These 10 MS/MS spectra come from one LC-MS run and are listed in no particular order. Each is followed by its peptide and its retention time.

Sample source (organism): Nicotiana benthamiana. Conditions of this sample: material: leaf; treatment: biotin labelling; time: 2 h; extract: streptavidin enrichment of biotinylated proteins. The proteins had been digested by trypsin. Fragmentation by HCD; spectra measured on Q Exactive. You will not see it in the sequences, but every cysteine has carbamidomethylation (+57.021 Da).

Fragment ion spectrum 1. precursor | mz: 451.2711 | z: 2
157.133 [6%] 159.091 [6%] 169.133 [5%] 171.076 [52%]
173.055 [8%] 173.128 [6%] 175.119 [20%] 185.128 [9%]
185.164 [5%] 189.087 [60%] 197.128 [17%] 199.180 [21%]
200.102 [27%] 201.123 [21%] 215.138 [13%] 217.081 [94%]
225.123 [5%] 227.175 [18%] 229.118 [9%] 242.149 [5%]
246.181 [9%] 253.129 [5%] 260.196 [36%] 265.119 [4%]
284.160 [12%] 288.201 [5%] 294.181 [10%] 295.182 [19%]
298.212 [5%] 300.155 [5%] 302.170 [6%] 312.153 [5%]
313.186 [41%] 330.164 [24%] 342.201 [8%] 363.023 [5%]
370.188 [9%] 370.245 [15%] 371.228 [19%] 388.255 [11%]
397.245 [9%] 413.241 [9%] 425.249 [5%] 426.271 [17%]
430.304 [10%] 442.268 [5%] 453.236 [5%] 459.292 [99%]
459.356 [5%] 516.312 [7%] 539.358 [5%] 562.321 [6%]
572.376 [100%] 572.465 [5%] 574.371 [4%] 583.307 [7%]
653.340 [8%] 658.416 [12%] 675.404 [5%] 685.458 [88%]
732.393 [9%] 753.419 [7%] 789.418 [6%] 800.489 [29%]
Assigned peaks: 260.196 y2 +LK | 388.255 y3 +Q | 459.292 y4 +A | 572.376 y5 +L | 685.458 y6 +L | 800.489 y7 +D | 217.081 b2 +TD | 330.164 b3 +L | 370.245 y3-H2O | 371.228 y3-NH3 | 312.153 b3-H2O | 189.087 a2 | 302.170 a3 | 442.268 precursor-H2O++ | 157.133 LA-CO internal | 185.128 LA internal | 199.180 LL-CO internal | 200.102 AQ internal | 201.123 DL-CO internal | 227.175 LL internal | 229.118 DL internal | 242.149 QL internal | 298.212 LLA internal | 313.186 LAQ internal | 342.201 DLL internal | 413.241 DLLA internal | 426.271 LLAQ internal
Plausible peptides:
#1 TDLLAQLK - probable, 85%
#2 SELLAQLK - outside chance, 10%
tR = 27.1 min

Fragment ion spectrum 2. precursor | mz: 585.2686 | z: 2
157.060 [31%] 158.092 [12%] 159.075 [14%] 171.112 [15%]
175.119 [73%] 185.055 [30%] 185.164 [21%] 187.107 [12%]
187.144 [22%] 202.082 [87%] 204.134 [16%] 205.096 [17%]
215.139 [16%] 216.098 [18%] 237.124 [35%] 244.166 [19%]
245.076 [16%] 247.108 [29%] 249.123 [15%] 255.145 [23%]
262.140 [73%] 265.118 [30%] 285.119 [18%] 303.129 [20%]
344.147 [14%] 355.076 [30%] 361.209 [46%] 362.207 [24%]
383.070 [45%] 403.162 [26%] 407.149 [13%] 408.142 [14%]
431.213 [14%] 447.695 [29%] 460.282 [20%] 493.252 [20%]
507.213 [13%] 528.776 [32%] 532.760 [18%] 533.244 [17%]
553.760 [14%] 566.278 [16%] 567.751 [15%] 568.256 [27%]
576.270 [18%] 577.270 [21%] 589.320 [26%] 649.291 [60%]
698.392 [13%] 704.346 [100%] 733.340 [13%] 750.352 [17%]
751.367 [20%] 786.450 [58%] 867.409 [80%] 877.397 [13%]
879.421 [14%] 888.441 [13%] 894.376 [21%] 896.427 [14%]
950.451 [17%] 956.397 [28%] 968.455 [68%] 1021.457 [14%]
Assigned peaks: 262.140 y2 +DK | 361.209 y3 +V | 460.282 y4 +V | 589.320 y5 +E | 704.346 y6 +D | 867.409 y7 +Y | 968.455 y8 +T | 202.082 b2 +SN | 303.129 b3 +T | 950.451 y8-H2O | 533.244 y9-NH3++ | 185.055 b2-NH3 | 285.119 b3-H2O | 576.270 precursor-H2O++ | 344.147 DEV internal | 408.142 YDE internal
Plausible peptides:
#1 SNTYDEVVDK - secure, 99%
tR = 16.1 min

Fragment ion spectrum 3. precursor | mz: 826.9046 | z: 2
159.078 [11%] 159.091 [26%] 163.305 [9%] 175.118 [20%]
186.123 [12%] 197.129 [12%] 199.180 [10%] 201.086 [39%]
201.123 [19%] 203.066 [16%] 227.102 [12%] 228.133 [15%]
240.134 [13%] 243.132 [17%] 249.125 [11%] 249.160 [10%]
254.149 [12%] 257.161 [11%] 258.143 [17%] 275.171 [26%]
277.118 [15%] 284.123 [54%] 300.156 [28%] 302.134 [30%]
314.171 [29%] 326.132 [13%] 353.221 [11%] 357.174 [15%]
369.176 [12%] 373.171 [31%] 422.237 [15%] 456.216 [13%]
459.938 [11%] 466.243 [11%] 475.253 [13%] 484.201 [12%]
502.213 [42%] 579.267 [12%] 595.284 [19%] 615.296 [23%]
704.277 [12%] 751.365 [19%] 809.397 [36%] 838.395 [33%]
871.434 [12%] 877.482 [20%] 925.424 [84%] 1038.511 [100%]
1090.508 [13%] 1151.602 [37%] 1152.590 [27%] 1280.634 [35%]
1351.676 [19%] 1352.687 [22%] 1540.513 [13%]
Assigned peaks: 275.171 y3 +AGK | 475.253 y5 +AE | 751.365 y7 +FE | 838.395 y8 +S | 925.424 y9 +S | 1038.511 y10 +I | 1151.602 y11 +I | 1280.634 y12 +E | 1351.676 y13 +A | 203.066 b2 +DS | 302.134 b3 +V | 373.171 b4 +A | 502.213 b5 +E | 615.296 b6 +I | 186.123 y2-H2O | 257.161 y3-H2O | 258.143 y3-NH3 | 284.123 b3-H2O | 484.201 b5-H2O | 201.086 AE internal | 201.123 IS internal | 243.132 EI internal | 249.125 FE-CO internal | 277.118 FE internal | 300.156 VAE internal | 314.171 AEI internal | 1352.687 y13 13C
Plausible peptides:
#1 DSVAEIISSFEAEAGK - secure, 99%
tR = 49.4 min

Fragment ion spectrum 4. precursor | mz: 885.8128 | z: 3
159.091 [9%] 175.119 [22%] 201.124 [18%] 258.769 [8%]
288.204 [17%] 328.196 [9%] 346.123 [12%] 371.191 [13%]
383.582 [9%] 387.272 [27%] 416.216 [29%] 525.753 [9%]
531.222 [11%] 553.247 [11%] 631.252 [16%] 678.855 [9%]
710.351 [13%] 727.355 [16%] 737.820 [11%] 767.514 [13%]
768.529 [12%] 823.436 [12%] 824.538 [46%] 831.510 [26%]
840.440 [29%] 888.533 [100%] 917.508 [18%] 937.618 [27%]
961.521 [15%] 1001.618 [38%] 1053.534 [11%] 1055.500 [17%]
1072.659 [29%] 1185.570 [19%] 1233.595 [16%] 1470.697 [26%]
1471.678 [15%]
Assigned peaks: 175.119 y1 +R | 288.204 y2 +L | 387.272 y3 +V | 831.510 y7 | 888.533 y8 +G | 1001.618 y9 +I | 1072.659 y10 +A | 201.124 b2 +VT | 416.216 b4 +NT | 727.355 b7 +PDV | 840.440 b8 +L | 1185.570 b11 +TED | 1470.697 b14 +VAD | 767.514 y7-CH4SO | 824.538 y8-CH4SO | 937.618 y9-CH4SO | 346.123 TED internal | 371.191 ADLA internal
Plausible peptides:
#1 VTNTPDVLTEDVADLAIGLM[+15.9949]LAVLR - secure, 99%
tR = 63.1 min

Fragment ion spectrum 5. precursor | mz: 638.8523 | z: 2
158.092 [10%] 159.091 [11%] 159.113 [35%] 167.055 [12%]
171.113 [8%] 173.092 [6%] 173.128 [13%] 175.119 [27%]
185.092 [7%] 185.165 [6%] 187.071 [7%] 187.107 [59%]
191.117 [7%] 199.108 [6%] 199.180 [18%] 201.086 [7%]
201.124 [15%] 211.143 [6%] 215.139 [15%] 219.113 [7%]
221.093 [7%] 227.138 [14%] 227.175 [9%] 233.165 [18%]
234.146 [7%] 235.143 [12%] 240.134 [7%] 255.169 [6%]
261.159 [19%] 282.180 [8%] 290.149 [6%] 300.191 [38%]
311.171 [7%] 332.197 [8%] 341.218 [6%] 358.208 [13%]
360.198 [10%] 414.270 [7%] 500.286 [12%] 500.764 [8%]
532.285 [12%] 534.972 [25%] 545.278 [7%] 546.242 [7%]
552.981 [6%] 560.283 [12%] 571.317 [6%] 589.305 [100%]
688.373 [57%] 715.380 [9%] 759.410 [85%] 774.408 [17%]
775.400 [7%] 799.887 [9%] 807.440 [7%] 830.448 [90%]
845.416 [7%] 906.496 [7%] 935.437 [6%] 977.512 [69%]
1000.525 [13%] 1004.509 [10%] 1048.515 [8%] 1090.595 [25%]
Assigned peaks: 175.119 y1 +R | 360.198 y3 +GQ | 532.285 y5 +TA | 589.305 y6 +G | 688.373 y7 +V | 759.410 y8 +A | 830.448 y9 +A | 977.512 y10 +F | 1090.595 y11 +L | 187.107 b2 +SV | 300.191 b3 +L | 158.092 y1-NH3 | 282.180 b3-H2O | 500.286 b5-H2O | 159.113 a2 | 171.113 AV internal | 173.092 TA internal | 191.117 FA-CO internal | 219.113 FA internal | 233.165 LF-CO internal | 261.159 LF internal | 290.149 FAA internal | 332.197 LFA internal
Plausible peptides:
#1 SVLFAAVGTAGQR - secure, 99%
tR = 28.2 min

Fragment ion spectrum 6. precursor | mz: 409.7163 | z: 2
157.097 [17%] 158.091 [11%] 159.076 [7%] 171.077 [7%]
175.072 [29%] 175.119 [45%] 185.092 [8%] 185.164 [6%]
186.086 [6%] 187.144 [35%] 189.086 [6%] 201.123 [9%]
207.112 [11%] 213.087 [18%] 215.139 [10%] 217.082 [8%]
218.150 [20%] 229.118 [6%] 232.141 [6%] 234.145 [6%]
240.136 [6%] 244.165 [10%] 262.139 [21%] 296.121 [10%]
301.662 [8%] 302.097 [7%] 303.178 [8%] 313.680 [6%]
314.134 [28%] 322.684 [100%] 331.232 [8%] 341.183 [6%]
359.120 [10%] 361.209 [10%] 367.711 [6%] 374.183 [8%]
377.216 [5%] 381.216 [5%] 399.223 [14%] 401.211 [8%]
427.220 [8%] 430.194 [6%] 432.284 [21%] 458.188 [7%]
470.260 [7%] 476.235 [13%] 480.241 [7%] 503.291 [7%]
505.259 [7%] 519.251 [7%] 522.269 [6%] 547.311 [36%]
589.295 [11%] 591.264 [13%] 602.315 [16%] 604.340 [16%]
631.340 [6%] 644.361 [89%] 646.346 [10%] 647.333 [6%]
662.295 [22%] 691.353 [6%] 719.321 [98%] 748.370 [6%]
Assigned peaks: 218.150 y2 +AK | 331.232 y3 +I | 432.284 y4 +T | 547.311 y5 +D | 644.361 y6 +P | 322.684 y6++ | 175.072 b2 +SS | 201.123 y2-NH3 | 313.680 y6-H2O++ | 314.134 PDT internal | 427.220 PDTI internal
Plausible peptides:
#1 SSPDTIAK - secure, 98%
tR = 10.6 min

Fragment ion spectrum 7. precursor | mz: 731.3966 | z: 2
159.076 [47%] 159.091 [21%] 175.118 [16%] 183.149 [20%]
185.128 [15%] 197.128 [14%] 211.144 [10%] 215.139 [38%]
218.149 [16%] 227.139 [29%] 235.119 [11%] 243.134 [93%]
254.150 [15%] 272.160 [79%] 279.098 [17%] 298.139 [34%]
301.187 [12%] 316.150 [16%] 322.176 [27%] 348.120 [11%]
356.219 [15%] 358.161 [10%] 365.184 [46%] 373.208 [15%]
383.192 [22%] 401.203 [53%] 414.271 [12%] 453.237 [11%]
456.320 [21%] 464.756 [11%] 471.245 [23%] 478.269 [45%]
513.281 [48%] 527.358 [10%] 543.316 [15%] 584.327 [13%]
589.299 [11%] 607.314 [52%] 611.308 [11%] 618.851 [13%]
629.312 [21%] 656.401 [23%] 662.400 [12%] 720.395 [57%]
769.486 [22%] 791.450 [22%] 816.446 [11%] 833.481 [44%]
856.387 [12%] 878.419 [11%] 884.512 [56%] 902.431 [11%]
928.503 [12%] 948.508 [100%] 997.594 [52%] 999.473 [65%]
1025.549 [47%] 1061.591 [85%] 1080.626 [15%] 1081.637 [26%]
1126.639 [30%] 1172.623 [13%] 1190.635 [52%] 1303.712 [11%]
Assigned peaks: 218.149 y2 +AK | 365.184 y3 +M[+15.9949] | 478.269 y4 +L | 607.314 y5 +E | 720.395 y6 +L | 833.481 y7 +L | 948.508 y8 +D | 1061.591 y9 +L | 1190.635 y10 +E | 1303.712 y11 +L | 159.076 b2 +SA | 272.160 b3 +L | 401.203 b4 +E | 629.312 b6 +LD | 301.187 y3-CH4SO | 414.271 y4-CH4SO | 543.316 y5-CH4SO | 589.299 y5-H2O | 656.401 y6-CH4SO | 769.486 y7-CH4SO | 816.446 y7-NH3 | 884.512 y8-CH4SO | 997.594 y9-CH4SO | 1126.639 y10-CH4SO | 1172.623 y10-H2O | 254.150 b3-H2O | 383.192 b4-H2O | 611.308 b6-H2O | 373.208 a4 | 185.128 AL internal | 215.139 LE-CO internal | 243.134 LE internal | 356.219 LEL internal | 358.161 ELD internal | 471.245 LELD internal
Plausible peptides:
#1 SALELDLLELM[+15.9949]AK - secure, 99%
tR = 41.4 min

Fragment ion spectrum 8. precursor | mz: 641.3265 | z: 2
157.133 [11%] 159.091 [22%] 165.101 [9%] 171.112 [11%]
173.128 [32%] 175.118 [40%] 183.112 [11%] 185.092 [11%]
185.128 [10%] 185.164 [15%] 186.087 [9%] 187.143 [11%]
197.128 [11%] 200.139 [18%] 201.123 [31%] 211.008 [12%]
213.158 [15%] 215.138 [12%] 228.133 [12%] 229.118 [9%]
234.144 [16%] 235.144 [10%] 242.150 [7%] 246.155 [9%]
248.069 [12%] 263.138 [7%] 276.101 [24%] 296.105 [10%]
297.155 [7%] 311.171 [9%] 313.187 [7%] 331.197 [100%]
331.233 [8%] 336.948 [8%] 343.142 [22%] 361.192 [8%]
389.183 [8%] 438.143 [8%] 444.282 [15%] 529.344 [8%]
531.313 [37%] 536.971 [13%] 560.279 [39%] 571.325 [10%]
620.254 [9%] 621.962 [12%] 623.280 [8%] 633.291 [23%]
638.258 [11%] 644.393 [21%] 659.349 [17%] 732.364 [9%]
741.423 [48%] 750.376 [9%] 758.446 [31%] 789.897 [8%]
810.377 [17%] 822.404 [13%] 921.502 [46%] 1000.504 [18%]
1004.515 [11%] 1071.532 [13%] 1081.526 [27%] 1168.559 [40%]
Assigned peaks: 234.144 y2 +SK | 331.197 y3 +P | 444.282 y4 +L | 531.313 y5 +S | 644.393 y6 +I | 758.446 y7 +N | 921.502 y8 +Y | 1081.526 y9 +C | 1168.559 y10 +S | 201.123 b2 +IS | 638.258 b5 +CYN | 313.187 y3-H2O | 741.423 y7-NH3 | 183.112 b2-H2O | 343.142 b3-H2O | 620.254 b5-H2O | 173.128 a2 | 185.092 PS internal | 200.139 NI-CO internal | 228.133 NI internal | 248.069 SC internal | 438.143 CYN internal
Plausible peptides:
#1 ISCYNISLPSK - secure, 99%
tR = 25.7 min

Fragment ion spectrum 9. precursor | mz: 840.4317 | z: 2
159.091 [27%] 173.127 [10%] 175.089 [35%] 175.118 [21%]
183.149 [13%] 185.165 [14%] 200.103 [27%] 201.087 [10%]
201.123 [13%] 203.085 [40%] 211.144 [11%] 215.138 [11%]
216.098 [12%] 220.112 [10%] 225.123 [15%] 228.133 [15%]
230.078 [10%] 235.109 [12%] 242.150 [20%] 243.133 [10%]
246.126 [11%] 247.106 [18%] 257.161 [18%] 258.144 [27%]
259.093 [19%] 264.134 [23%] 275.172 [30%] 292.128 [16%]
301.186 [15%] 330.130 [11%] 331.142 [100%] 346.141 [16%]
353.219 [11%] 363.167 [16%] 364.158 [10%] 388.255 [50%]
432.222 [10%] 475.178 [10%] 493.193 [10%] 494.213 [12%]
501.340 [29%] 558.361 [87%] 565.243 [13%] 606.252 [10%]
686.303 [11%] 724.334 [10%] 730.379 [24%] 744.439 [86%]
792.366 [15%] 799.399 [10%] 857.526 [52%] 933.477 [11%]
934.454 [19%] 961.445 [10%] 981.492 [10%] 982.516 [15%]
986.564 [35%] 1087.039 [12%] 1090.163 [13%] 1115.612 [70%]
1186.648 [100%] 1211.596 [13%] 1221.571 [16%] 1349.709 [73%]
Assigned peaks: 275.172 y2 +QK | 388.255 y3 +L | 501.340 y4 +L | 558.361 y5 +G | 744.439 y6 +W | 857.526 y7 +L | 986.564 y8 +E | 1115.612 y9 +E | 1186.648 y10 +A | 1349.709 y11 +Y | 203.085 b2 +MA | 331.142 b3 +Q | 565.243 b5 +YA | 257.161 y2-H2O | 258.144 y2-NH3 | 730.379 y12-H2O++ | 175.089 a2 | 200.103 AQ internal | 201.087 AE internal | 215.138 EL-CO internal | 225.123 EL-H2O internal | 235.109 YA internal | 242.150 LQ internal | 243.133 EL internal | 259.093 EE internal | 264.134 QY-CO internal | 292.128 QY internal | 330.130 AEE internal | 363.167 AQY internal | 493.193 YAEE internal | 159.091 W immonium
Plausible peptides:
#1 MAQYAEELWGLLQK - probable, 90%
tR = 48.3 min

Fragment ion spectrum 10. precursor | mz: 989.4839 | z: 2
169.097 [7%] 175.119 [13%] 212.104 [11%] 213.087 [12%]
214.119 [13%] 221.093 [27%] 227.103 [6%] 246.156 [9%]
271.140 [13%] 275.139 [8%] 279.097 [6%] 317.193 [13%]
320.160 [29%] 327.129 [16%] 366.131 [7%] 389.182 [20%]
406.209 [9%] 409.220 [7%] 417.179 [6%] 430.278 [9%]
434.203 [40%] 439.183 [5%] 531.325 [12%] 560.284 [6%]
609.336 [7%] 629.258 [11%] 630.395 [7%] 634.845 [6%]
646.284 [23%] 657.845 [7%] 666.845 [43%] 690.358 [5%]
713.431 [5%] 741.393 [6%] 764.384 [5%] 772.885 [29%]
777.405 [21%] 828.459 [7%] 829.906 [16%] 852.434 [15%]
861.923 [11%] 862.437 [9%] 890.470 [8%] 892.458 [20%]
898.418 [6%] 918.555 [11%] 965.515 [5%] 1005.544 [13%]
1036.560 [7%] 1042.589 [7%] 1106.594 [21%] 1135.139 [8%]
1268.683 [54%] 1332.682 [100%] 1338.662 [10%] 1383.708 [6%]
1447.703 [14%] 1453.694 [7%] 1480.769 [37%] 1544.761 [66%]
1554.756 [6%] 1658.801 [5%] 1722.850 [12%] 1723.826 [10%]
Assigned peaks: 175.119 y1 +R | 246.156 y2 +A | 317.193 y3 +A | 430.278 y4 +L | 531.325 y5 +T | 630.395 y6 +V | 892.458 y8 +DM[+15.9949] | 1005.544 y9 +L | 1106.594 y10 +T | 1332.682 y12 +PE | 666.845 y12++ | 1447.703 y13 +D | 1544.761 y14 +P | 772.885 y14++ | 1658.801 y15 +N | 829.906 y15++ | 221.093 b2 +YG | 320.160 b3 +V | 434.203 b4 +N | 646.284 b6 +PD | 713.431 y7-CH4SO | 828.459 y8-CH4SO | 1042.589 y10-CH4SO | 1268.683 y12-CH4SO | 634.845 y12-CH4SO++ | 657.845 y12-H2O++ | 1383.708 y13-CH4SO | 1480.769 y14-CH4SO | 417.179 b4-NH3 | 629.258 b6-NH3 | 406.209 a4 | 212.104 NP internal | 213.087 PD internal | 214.119 VN internal | 227.103 PE internal | 271.140 GVN internal | 327.129 NPD internal | 439.183 PDPE internal
Plausible peptides:
#1 YGVNPDPETLDM[+15.9949]VTLAAR - secure, 99%
tR = 34.3 min